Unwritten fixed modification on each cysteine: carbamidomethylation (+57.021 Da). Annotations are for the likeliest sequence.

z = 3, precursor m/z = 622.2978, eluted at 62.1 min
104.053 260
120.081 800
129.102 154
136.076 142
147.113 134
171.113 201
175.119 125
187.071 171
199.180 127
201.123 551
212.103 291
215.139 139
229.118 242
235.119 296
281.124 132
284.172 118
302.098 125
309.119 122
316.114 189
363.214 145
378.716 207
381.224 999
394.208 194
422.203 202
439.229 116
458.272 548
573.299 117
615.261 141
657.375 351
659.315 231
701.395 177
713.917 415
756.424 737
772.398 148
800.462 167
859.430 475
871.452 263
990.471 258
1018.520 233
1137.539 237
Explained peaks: 147.113 is y1, 284.172 is y2, 381.224 is y3, 659.315 is y5, 772.398 is y6, 859.430 is y7, 990.471 is y8, 1137.539 is y9, 171.113 is b2, 615.261 is b6, 129.102 is y1-H2O, 363.214 is y3-H2O, 302.098 is int GED, 316.114 is int EDA, 104.053 is immonium M, 120.081 is immonium F, 136.076 is immonium Y
Best match: IGEDAELFMSLYDPHK (high)
Mods: none; Elemental formula: C84H125N19O27S; Monoisotopic mass: 1863.8713 Da; Mass error: +0.1 ppm; Explained intensity: 45%; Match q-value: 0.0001; Protein: Dedicator of cytokinesis protein 2 (Dock2, Q8C3J5); Taxon: Mus musculus; Precursor neutral mass: 1863.872 Da; Order not fixed by the main ion series: I1-G2, E3-E6, Y12-D13

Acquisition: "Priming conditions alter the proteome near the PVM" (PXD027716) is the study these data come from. Derived from Mus musculus. Sample details: strain: T. gondii ME49 expressing GFP and luciferase; material: bone marrow-derived dendritic cells; treatment: Toxoplasma gondii infection; time: 2 h post-infection. Cleaved with trypsin. Note that the data were acquired on Q Exactive HF with HCD fragmentation.